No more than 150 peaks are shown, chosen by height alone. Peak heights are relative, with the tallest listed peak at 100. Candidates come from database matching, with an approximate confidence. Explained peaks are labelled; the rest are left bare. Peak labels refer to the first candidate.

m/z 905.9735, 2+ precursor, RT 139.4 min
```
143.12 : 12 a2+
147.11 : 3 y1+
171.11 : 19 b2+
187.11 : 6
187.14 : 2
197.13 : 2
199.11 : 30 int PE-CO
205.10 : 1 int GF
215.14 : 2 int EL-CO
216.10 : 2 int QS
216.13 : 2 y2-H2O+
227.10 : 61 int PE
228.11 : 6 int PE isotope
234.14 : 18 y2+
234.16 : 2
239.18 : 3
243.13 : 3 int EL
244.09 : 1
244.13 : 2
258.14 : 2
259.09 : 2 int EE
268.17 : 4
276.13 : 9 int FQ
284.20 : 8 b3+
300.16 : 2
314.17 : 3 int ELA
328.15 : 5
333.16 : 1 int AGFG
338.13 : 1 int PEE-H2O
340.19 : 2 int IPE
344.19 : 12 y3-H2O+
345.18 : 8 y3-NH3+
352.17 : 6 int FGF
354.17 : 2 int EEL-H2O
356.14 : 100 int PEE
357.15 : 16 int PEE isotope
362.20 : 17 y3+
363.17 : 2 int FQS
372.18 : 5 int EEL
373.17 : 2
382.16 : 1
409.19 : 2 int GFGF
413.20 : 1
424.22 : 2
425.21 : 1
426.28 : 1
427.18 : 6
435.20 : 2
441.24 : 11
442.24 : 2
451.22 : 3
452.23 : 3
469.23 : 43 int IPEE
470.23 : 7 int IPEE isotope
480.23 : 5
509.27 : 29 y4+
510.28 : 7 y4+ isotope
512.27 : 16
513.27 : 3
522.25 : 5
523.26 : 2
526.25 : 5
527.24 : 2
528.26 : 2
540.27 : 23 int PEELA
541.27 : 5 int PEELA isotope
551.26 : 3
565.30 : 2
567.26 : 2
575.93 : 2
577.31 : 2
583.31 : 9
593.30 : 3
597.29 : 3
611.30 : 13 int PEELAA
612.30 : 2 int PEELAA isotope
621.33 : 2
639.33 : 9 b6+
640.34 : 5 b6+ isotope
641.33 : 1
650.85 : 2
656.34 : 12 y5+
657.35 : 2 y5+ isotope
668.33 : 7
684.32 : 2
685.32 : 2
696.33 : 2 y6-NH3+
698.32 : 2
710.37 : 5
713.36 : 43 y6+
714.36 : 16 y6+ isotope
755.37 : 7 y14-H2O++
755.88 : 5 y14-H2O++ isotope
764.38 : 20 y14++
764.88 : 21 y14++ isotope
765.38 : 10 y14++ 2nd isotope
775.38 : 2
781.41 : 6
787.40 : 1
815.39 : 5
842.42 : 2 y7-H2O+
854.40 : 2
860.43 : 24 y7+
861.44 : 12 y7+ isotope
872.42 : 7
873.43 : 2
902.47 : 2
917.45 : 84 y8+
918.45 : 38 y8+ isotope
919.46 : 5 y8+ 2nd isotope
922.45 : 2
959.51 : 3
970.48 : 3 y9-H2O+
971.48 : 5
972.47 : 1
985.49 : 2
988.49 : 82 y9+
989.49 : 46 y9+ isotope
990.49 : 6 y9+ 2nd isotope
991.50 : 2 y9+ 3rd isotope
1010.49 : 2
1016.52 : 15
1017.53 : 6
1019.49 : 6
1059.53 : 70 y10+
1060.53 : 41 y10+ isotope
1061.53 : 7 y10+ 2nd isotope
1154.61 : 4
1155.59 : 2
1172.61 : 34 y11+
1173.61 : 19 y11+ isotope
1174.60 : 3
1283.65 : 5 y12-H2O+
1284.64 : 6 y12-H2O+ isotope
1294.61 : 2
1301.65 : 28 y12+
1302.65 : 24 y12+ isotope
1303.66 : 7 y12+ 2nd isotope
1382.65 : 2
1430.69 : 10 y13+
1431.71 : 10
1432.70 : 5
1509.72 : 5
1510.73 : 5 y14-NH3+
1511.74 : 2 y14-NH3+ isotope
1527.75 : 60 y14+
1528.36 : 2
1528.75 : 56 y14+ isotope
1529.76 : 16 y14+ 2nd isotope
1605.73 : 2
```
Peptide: GLIPEELAAGFGFFQSK
Estimated confidence: 99%
PTMs: none | Elemental formula: C86H127N19O24 | Mass error: +1.3 ppm | Backbone bonds with an ion: 15 of 16 | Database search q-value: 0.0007 | Protein match: 2-keto-4-pentenoate hydratase (B9G79_16850, A0A1Z3NCE4) | Residues: 177-193 | Species: Bdellovibrio bacteriovorus | Measured neutral mass: 1809.932 Da | Order not fixed by the main ion series: G1-L2

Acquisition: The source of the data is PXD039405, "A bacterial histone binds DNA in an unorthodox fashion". Conditions of this sample: organism: Bdellovibrio bacteriovorus; material: cells; extract: whole cell extract; method: Q Exactive, HCD, 120 min gradient. For digestion, trypsin was used. Fragmentation used: HCD.